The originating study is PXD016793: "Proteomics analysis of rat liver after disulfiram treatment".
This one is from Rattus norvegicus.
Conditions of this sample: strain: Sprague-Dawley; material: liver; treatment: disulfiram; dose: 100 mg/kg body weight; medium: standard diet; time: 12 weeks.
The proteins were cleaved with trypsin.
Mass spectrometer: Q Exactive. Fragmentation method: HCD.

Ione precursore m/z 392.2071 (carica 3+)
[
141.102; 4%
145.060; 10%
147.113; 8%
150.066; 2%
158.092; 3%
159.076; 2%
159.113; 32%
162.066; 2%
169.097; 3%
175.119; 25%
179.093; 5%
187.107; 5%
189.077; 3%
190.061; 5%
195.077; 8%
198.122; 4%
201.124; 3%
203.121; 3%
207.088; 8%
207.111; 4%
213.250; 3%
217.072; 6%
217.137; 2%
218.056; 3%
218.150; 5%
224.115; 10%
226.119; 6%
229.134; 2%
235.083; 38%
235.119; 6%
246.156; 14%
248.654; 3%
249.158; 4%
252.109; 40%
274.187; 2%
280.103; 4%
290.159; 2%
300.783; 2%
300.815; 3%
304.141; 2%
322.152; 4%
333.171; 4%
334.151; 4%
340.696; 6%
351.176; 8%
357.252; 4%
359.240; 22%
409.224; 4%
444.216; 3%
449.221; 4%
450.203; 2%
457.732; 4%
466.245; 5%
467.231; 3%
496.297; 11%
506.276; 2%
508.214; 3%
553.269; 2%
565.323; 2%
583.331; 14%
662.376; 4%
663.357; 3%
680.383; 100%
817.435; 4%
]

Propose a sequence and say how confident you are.
  GSVNHPSHLAR - 99%

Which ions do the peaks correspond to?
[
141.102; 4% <unknown>
145.060; 10% <b2>
147.113; 8% <unknown>
150.066; 2% <unknown>
158.092; 3% <y1-NH3>
159.076; 2% <unknown>
159.113; 32% <internal SV-CO>
162.066; 2% <unknown>
169.097; 3% <internal SV-H2O>
175.119; 25% <y1>
179.093; 5% <unknown>
187.107; 5% <internal SV>
189.077; 3% <unknown>
190.061; 5% <unknown>
195.077; 8% <unknown>
198.122; 4% <unknown>
201.124; 3% <unknown>
203.121; 3% <unknown>
207.088; 8% <unknown>
207.111; 4% <unknown>
213.250; 3% <unknown>
217.072; 6% <unknown>
217.137; 2% <unknown>
218.056; 3% <unknown>
218.150; 5% <unknown>
224.115; 10% <internal NH-CO>
226.119; 6% <b3-H2O>
229.134; 2% <unknown>
235.083; 38% <unknown>
235.119; 6% <internal HP>
246.156; 14% <y2>
248.654; 3% <y4++>
249.158; 4% <unknown>
252.109; 40% <internal NH>
274.187; 2% <unknown>
280.103; 4% <unknown>
290.159; 2% <unknown>
300.783; 2% <unknown>
300.815; 3% <unknown>
304.141; 2% <internal HPS-H2O>
322.152; 4% <internal HPS>
333.171; 4% <unknown>
334.151; 4% <unknown>
340.696; 6% <y6++>
351.176; 8% <internal VNH>
357.252; 4% <unknown>
359.240; 22% <y3>
409.224; 4% <y7++>
444.216; 3% <unknown>
449.221; 4% <unknown>
450.203; 2% <unknown>
457.732; 4% <y8-NH3++>
466.245; 5% <y8++>
467.231; 3% <unknown>
496.297; 11% <y4>
506.276; 2% <internal PSHLA>
508.214; 3% <unknown>
553.269; 2% <unknown>
565.323; 2% <y5-H2O>
583.331; 14% <y5>
662.376; 4% <y6-H2O>
663.357; 3% <y6-NH3>
680.383; 100% <y6>
817.435; 4% <y7>
]

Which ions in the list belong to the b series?
b2.

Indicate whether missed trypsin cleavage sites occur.
No.